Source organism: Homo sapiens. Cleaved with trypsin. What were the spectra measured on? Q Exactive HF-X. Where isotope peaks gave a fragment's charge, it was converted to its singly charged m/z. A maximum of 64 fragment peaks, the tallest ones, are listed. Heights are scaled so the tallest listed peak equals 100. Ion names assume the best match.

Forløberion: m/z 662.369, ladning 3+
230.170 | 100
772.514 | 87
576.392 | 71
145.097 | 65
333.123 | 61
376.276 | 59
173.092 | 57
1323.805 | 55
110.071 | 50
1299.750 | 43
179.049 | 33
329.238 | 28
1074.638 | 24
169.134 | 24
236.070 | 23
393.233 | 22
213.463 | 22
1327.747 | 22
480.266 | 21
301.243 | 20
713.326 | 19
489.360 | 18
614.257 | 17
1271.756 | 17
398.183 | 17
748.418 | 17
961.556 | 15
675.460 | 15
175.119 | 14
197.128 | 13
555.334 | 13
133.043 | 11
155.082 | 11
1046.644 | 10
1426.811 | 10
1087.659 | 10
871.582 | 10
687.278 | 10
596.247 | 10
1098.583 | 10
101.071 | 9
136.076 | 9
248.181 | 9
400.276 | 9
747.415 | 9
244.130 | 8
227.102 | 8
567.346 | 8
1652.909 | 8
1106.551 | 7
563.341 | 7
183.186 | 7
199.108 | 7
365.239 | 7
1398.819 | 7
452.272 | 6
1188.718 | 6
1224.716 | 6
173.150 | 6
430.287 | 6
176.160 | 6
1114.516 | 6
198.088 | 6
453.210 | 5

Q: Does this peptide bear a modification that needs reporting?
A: Yes. The peptide carries the following: a TMT 6/10/11-plex tag on K17.

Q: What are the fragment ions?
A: 376.276: y1 +K[TMT6plex], 489.360: y2 +L, 576.392: y3 +S, 675.460: y4 +V, 772.514: y5 +P, 871.582: y6 +V, 1087.659: y8 +SE, 1224.716: y9 +H, 173.092: b2 +TA, 244.130: b3 +A, 1114.516: b11, 155.082: b2-H2O, 145.097: a2, 398.183: internal PYH, 453.210: internal HSEV, 614.257: internal PYHSE, 713.326: internal PYHSEV, 110.071: immonium H, 136.076: immonium Y, 230.170: cleaved tag

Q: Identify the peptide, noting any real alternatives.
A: {"TAASGIPYHSEVPVSLK[TMT6plex]": 0.99}

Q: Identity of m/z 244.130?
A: Peak at m/z 244.130, assigned b3: the first 3 residues (TAA), charge 1+.

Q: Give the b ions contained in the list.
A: b2, b3 and b11.

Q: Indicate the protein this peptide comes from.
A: Spectrin beta chain, non-erythrocytic 1 (SPTBN1, Q01082), residues 2242 to 2258.